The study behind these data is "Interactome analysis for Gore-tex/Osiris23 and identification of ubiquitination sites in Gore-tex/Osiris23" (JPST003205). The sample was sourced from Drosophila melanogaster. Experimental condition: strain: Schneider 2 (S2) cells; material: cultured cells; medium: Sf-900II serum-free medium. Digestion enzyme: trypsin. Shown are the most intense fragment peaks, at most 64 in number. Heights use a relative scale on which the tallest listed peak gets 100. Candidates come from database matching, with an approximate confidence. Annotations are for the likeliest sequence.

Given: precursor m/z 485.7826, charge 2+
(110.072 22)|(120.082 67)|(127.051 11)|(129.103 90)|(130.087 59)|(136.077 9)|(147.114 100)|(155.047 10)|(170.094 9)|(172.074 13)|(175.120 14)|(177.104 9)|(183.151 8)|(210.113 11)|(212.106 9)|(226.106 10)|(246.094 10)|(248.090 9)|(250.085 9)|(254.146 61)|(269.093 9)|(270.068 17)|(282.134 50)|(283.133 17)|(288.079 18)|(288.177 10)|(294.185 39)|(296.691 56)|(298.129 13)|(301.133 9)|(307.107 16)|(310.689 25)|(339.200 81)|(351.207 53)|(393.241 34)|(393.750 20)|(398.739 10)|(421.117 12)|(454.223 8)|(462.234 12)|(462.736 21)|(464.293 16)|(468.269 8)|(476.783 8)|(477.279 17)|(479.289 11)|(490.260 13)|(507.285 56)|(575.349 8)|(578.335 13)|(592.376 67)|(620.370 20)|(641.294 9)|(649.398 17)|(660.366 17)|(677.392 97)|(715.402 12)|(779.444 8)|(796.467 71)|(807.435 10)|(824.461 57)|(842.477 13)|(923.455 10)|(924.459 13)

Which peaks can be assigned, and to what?
110.072 is imm H, 120.082 is imm F, 129.103 is y1-H2O, 130.087 is y1-NH3, 147.114 is y1, 254.146 is b4^2, 294.185 is y2, 310.689 is b5^2, 339.200 is b6^2, 351.207 is y3, 393.241 is b3, 464.293 is y4, 476.783 is precursor-H2O^2, 477.279 is precursor-NH3^2, 479.289 is a4, 490.260 is b4-NH3, 507.285 is b4, 578.335 is y5, 592.376 is a5, 620.370 is b5, 649.398 is a6, 660.366 is b6-NH3, 677.392 is b6, 715.402 is y6, 796.467 is a7, 807.435 is b7-NH3, 824.461 is b7

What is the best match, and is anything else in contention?
RVHNIGFK (99%)

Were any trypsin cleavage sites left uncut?
Total missed: 1 (after R1).

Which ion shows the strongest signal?
For m/z 147.114, the assignment is y1: the last residue (K), charge 1+.

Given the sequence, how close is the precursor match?
-0.2 ppm, based on a calculated m/z of 485.7827.